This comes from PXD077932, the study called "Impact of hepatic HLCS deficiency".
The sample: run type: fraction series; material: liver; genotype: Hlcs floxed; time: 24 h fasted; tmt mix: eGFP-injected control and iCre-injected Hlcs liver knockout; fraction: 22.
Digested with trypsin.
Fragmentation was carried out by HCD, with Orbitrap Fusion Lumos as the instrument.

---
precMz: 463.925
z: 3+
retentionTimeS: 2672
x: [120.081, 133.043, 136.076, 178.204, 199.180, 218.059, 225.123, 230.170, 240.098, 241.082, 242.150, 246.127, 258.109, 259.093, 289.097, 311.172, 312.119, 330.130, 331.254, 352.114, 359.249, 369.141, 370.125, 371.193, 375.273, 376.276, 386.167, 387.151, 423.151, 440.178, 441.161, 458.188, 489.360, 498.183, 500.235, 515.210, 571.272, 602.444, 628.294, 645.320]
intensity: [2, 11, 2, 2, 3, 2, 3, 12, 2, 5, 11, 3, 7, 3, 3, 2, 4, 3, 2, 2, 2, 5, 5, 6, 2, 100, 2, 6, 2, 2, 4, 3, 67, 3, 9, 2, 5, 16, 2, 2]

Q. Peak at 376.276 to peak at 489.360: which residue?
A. Peak-to-peak difference 113.084; matches leucine or isoleucine (L/I), residue mass 113.084.

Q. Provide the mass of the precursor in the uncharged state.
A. The m/z less the proton mass (1.00728), all multiplied by 3, is 1388.753 Da.

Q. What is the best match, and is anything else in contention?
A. IQEEAGC(+57.02)LIK(+229.16) 99%

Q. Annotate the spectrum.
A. {"immonium C(cam)": 133.04, "internal GC(+57.02)": 218.06, "b2-NH3": 225.12, "whole tag": 230.17, "internal QE-H2O": 240.10, "internal EE-H2O": 241.08, "b2": 242.15, "internal QE": 258.11, "internal EE": 259.09, "internal AGC(+57.02)": 289.10, "internal EEA-H2O": 312.12, "internal EEA": 330.13, "y1-NH3": 359.25, "internal QEE-H2O": 369.14, "b3": 371.19, "y1": 376.28, "internal QEE": 387.15, "internal QEEA": 458.19, "y2": 489.36, "b4": 500.24, "b5": 571.27, "y3": 602.44, "b6": 628.29}

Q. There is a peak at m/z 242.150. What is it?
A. The identity of the m/z 242.150 peak is b2: the first 2 residues (IQ), charge 1+.

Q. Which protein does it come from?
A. Cytochrome P450 2A12 (Cyp2a12, P56593), residues 148 to 157; the same sequence is also encoded elsewhere (other genes: 1).